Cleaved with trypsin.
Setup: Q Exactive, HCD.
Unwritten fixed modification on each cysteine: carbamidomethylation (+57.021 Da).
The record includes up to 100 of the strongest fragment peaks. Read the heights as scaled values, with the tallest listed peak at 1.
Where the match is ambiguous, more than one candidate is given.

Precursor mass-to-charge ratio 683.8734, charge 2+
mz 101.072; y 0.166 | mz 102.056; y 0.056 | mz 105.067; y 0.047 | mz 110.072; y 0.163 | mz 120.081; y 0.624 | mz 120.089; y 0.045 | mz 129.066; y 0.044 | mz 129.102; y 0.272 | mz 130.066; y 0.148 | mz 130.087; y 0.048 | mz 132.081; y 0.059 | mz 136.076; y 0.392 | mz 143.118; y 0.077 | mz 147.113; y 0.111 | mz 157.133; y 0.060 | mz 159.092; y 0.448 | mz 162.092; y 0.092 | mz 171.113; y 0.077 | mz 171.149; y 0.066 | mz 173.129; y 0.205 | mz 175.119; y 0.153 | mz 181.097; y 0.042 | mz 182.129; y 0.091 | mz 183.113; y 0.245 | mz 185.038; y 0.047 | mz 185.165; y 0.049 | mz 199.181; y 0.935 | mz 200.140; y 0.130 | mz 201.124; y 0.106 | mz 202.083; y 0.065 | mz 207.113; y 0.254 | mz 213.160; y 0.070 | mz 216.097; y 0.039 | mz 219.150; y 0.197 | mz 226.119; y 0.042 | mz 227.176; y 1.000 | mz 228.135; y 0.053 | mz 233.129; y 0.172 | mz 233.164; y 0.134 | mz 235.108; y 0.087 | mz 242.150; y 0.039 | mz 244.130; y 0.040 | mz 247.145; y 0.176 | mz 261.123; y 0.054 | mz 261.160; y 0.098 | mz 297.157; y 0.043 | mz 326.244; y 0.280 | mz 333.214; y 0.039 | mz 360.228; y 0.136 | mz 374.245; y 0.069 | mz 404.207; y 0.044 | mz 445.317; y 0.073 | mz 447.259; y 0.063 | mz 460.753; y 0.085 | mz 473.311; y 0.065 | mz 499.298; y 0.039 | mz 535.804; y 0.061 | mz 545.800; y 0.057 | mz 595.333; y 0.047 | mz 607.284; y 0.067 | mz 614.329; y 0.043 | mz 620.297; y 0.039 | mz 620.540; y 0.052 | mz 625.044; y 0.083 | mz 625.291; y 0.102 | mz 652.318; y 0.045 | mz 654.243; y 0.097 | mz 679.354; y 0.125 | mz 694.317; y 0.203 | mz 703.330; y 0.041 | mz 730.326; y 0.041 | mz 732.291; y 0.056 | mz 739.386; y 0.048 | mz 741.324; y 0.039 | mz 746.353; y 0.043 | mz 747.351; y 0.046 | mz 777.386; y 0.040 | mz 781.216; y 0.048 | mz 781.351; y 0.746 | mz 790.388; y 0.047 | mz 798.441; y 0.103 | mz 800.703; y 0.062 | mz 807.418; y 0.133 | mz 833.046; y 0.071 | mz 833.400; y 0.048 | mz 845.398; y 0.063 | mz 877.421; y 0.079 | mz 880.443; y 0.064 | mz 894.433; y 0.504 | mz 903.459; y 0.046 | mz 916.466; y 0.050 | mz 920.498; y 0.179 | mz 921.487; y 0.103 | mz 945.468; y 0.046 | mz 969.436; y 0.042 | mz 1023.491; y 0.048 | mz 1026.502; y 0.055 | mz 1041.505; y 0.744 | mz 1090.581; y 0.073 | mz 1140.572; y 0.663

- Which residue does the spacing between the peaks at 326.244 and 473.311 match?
  Delta = 147.067; match: phenylalanine (F) (residue mass 147.068).

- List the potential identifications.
  1. IIVFLSSCNSVK (confidence 99%)

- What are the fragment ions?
  120.081: imm F, 129.102: y1-H2O, 130.087: y1-NH3, 147.113: y1, 173.129: int LS-CO, 183.113: int LS-H2O, 185.165: int IV-CO, 199.181: a2, 201.124: int LS, 202.083: int NS, 213.160: int IV, 219.150: int VF-CO, 227.176: b2, 233.164: int FL-CO, 247.145: int VF, 261.160: int FL, 326.244: b3, 333.214: y3, 360.228: int IVF, 445.317: a4, 447.259: y4, 473.311: b4, 607.284: y5, 694.317: y6, 781.351: y7, 894.433: y8, 920.498: b8, 1023.491: y9-H2O, 1041.505: y9, 1140.572: y10

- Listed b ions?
  b2, b3, b4 and b8.